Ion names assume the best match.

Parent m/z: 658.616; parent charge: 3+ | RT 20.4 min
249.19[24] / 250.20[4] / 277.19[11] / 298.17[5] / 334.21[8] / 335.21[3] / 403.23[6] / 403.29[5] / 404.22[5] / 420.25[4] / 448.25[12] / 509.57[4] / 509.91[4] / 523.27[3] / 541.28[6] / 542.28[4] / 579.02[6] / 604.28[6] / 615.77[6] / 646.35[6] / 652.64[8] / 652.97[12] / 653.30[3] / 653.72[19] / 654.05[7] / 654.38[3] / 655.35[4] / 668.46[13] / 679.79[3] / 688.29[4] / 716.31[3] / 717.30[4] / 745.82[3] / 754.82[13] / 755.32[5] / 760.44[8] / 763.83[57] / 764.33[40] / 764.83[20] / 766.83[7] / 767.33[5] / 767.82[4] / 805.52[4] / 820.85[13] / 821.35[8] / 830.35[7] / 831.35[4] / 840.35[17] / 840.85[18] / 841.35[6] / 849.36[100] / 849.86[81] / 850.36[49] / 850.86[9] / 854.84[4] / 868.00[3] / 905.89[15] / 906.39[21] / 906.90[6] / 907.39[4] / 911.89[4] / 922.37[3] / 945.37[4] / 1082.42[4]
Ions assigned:
541.28 y4
830.35 y7
945.37 y8
1082.42 y9
679.79 y11++
763.83 y13++
820.85 y14++
849.36 y15++
905.89 y16++
277.19 b2
334.21 b3
448.25 b4
523.27 y4-H2O
754.82 y13-H2O++
840.35 y15-H2O++
249.19 a2 or y2-H2O
652.97 precursor-H2O+++
831.35 y7 isotope
Best hit: YLGNPAEFHDSSDHHTF 99%
Modifications: none | Elemental formula: C88H116N24O29 | Matched intensity: 41% | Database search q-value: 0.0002 | Organism: Homo sapiens | Neutral mass: 1972.826 Da | Order taken from the database: P5-A6, E7-F8, S11-D13, H14-F17

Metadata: Species of origin: Homo sapiens. The sample: material: neural retina; clinical group: healthy (no visual impairment). The protein sample was treated with chymotrypsin for digestion. Mass spectrometer: timsTOF Pro 2. Low-resolution MS/MS; allow 0.5 m/z on fragment masses.